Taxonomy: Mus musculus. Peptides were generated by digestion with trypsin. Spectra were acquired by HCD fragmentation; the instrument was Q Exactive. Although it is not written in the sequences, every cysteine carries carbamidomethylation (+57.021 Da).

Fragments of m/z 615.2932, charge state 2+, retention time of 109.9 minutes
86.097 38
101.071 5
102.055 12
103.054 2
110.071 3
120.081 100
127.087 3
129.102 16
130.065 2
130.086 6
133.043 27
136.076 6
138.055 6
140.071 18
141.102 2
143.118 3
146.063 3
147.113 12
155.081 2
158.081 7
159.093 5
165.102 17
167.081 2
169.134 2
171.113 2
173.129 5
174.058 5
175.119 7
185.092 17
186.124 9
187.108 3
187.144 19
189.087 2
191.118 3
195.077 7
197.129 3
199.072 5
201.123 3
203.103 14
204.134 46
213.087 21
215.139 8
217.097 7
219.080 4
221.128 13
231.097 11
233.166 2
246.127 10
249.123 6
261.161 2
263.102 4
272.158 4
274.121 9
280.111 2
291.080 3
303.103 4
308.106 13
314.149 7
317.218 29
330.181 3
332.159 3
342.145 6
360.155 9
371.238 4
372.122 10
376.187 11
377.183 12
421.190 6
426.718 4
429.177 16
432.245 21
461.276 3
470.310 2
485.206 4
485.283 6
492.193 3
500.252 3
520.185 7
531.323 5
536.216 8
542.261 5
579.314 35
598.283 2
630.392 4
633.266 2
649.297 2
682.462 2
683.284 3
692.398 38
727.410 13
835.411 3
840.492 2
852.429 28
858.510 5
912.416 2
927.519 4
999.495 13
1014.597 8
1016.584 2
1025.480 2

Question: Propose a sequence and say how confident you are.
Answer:
- ETFCLFDIGK, probability 90%

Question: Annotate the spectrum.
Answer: 86.097 (imm(L/I)), 102.055 (a_1), 120.081 (imm(F)), 129.102 (y_1-H2O), 130.086 (y_1-NH3), 133.043 (imm(C(cam))), 143.118 (internal-IG-CO), 147.113 (y_1), 171.113 (internal-IG), 186.124 (y_2-H2O), 187.108 (y_2-NH3), 203.103 (a_2), 204.134 (y_2), 213.087 (b_2-H2O), 221.128 (internal-TF-CO), 231.097 (b_2), 233.166 (internal-LF-CO), 246.127 (internal-CL-CO), 249.123 (internal-TF), 261.161 (internal-LF), 263.102 (internal-FD), 274.121 (internal-CL), 280.111 (internal-FC-CO), 308.106 (internal-FC), 317.218 (y_3), 360.155 (b_3-H2O), 376.187 (internal-LFD), 421.190 (internal-FCL), 426.718 (y_7^2), 432.245 (y_4), 500.252 (y_8^2), 520.185 (b_4-H2O), 536.216 (internal-CLFD), 542.261 (y_9-NH3^2), 579.314 (y_5), 633.266 (b_5-H2O), 692.398 (y_6), 852.429 (y_7), 999.495 (y_8)

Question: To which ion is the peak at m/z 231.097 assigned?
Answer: The annotation at m/z 231.097 is b_2, which stands for the first 2 residues (ET), charge 1+.

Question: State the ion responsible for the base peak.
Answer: At m/z 120.081: imm(F), corresponding to the immonium ion of phenylalanine.